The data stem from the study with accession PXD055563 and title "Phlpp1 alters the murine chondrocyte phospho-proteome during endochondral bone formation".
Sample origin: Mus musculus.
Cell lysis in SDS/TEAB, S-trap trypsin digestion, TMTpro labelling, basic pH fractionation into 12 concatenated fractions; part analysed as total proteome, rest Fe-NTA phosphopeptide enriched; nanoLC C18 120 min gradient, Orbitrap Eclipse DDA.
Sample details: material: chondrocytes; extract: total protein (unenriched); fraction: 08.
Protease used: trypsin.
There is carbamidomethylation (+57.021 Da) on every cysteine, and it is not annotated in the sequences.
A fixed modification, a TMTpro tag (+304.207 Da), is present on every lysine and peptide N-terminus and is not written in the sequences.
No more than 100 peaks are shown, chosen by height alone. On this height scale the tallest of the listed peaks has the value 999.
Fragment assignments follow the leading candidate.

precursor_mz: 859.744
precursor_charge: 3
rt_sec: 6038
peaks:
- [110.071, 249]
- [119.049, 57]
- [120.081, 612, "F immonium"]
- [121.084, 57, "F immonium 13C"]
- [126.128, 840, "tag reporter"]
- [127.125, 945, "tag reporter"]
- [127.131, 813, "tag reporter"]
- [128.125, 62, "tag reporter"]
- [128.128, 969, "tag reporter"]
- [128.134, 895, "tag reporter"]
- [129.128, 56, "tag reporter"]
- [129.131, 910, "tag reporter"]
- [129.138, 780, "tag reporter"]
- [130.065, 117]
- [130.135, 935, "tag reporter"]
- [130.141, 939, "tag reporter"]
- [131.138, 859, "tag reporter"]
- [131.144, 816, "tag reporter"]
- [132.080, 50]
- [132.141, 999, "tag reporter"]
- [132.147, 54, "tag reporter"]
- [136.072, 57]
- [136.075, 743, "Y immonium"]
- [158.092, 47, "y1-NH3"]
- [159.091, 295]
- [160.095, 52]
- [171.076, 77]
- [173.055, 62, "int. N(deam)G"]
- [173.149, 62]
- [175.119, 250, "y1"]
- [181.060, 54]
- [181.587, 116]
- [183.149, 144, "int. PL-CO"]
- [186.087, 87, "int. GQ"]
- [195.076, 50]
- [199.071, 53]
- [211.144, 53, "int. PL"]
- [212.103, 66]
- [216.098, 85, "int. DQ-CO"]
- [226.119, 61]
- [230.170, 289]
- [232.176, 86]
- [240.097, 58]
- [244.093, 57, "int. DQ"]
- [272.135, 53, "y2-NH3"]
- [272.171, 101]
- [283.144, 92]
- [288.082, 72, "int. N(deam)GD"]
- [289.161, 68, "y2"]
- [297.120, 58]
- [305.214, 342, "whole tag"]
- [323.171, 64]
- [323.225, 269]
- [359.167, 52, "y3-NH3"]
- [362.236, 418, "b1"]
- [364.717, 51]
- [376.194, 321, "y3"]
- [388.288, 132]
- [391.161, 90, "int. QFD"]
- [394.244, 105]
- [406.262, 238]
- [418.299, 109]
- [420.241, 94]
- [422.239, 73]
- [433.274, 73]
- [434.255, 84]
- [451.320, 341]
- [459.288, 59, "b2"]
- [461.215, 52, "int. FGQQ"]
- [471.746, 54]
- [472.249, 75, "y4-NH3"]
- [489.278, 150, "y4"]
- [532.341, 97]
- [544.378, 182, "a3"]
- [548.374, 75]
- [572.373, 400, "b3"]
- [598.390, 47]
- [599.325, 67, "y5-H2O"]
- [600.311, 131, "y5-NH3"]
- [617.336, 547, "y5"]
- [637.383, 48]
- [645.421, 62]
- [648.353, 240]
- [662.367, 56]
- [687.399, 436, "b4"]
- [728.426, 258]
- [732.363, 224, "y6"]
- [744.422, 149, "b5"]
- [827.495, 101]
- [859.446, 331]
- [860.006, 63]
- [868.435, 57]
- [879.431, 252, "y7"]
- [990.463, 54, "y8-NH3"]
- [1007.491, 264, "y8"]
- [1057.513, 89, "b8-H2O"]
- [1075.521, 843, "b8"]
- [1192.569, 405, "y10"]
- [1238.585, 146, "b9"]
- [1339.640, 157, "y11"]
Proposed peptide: GPLN(deam)GDTDYFGQQFDQLSNR
Estimated confidence: 0.99
Not ruled out: none
Elemental formula: C106[13C]7H166N28[15N]2O39 | Monoisotopic mass: 2576.2104 Da | Protein's organism: Mus musculus | Precursor neutral mass: 2576.210 Da | Stretches of unproven order: D6-D8, G11-Q12